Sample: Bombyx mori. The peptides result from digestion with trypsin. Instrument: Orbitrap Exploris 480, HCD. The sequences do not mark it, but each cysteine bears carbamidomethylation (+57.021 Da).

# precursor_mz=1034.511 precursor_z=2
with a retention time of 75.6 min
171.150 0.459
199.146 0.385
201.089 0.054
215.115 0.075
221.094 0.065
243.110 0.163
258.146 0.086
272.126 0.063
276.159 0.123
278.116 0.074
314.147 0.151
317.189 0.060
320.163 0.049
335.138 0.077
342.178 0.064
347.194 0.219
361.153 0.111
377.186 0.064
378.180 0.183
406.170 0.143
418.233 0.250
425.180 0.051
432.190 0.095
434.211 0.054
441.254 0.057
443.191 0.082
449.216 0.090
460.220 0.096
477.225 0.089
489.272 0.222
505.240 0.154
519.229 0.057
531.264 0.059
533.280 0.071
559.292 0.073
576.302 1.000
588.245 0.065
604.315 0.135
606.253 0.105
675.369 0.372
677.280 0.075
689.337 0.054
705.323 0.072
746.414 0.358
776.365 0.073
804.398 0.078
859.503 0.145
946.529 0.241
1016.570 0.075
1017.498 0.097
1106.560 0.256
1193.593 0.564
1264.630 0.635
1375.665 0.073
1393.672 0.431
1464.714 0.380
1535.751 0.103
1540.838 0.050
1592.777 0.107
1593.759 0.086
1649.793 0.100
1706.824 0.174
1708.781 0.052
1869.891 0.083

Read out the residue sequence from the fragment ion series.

Precursor m/z 1034.511, charge 2+, neutral mass 2067.007 Da.

Starting from water plus a proton (19.018), the y series reads from the C-terminus:
y2 276.159: +257.141 = possibly E + K, or R + T
y3 347.194: +71.035 = A
y4 418.233: +71.039 = A
y5 489.272: +71.039 = A
y6 576.302: +87.030 = S
y7 675.369: +99.067 = V
y8 746.414: +71.045 = A
y9 859.503: +113.089 = L/I
y10 946.529: +87.026 = S
y11 1106.560: +160.031 = C(+57.02)
y12 1193.593: +87.033 = S
y13 1264.630: +71.037 = A
y14 1393.672: +129.042 = E
y15 1464.714: +71.042 = A
y16 1535.751: +71.037 = A
y17 1592.777: +57.026 = G
y18 1649.793: +57.016 = G
y19 1706.824: +57.031 = G
y20 1869.891: +163.067 = Y
From the end of the y ladder to the whole peptide (MH+): 198.12 = possibly V + V

b series, read from the N-terminus, beginning at a proton (1.007):
b2 199.146: +198.139 = possibly V + V
b(n) 533.280: +334.134 = a gap, left open
b(n) 604.315: +71.035 = A
b(n) 804.398: +200.083 = possibly A + E

The steps fix (198.139 Da)YGGGAAEASCSLAVSAAA(257.141 Da), where a mass stands for residues that they leave open. I and L are not distinguished.

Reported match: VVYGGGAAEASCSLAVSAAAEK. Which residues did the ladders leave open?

Gap 198.139 -> VV (198.137)
Gap 257.141 -> EK (257.138)
Its calculated mass is 2066.994 Da, and the precursor gives 2067.007.

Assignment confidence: very strong
Ion assignments:
y2: 276.159
y3: 347.194
y4: 418.233
y5: 489.272
y6: 576.302
y7: 675.369
y8: 746.414
y9: 859.503
y10: 946.529
y11: 1106.560
y12: 1193.593
y13: 1264.630
y14: 1393.672
y15: 1464.714
y16: 1535.751
y17: 1592.777
y18: 1649.793
y19: 1706.824
y20: 1869.891
b2: 199.146
b6: 533.280
b7: 604.315
b9: 804.398
y2-H2O: 258.146
y14-H2O: 1375.665
a2: 171.150
internal AE: 201.089
internal YG: 221.094
internal GGGA: 243.110
internal AAE: 272.126
internal YGG: 278.116
internal VYG: 320.163
internal YGGG: 335.138
internal VYGG: 377.186